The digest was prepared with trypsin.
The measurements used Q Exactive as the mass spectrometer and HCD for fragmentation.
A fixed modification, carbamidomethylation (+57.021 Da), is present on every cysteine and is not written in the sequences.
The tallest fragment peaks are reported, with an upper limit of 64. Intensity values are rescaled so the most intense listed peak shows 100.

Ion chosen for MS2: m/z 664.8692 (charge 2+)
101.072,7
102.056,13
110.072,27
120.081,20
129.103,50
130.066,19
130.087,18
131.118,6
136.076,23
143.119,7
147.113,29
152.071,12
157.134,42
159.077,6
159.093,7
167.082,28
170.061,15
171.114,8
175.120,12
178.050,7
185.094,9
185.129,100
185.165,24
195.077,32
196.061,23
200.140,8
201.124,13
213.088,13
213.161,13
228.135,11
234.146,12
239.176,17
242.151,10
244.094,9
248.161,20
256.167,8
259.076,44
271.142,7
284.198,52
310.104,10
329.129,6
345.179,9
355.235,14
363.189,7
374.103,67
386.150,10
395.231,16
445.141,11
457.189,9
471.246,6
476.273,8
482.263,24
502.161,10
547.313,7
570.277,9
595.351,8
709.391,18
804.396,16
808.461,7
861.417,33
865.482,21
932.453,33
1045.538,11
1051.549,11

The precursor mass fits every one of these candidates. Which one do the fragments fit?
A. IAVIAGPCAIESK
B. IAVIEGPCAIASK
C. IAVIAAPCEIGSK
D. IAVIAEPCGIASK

A, i.e. IAVIAGPCAIESK. b and y ions matched in the spectrum: 11 for A, 6 for B, 7 for C and 7 for D.

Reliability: 99%
Labelled peaks: 147.113: y1 +K; 234.146: y2 +S; 363.189: y3 +E; 476.273: y4 +I; 547.313: y5 +A; 804.396: y7 +PC; 861.417: y8 +G; 932.453: y9 +A; 1045.538: y10 +I; 185.129: b2 +IA; 284.198: b3 +V; 129.103: y1-H2O; 130.087: y1-NH3; 345.179: y3-H2O; 157.134: a2; 242.151: IAG internal; 329.129: PCA internal; 355.235: AVIA internal; 386.150: AGPC internal; 102.056: E immonium
Likely interfering peptide: EM[Oxidation]DAGVNLSFTK, 2+, precursor 664.32. Ions: 248.161: y2; 395.231: y3; 482.263: y4; 595.351: y5; 709.391: y6; 808.461: y7; 865.482: y8; 1051.549: y10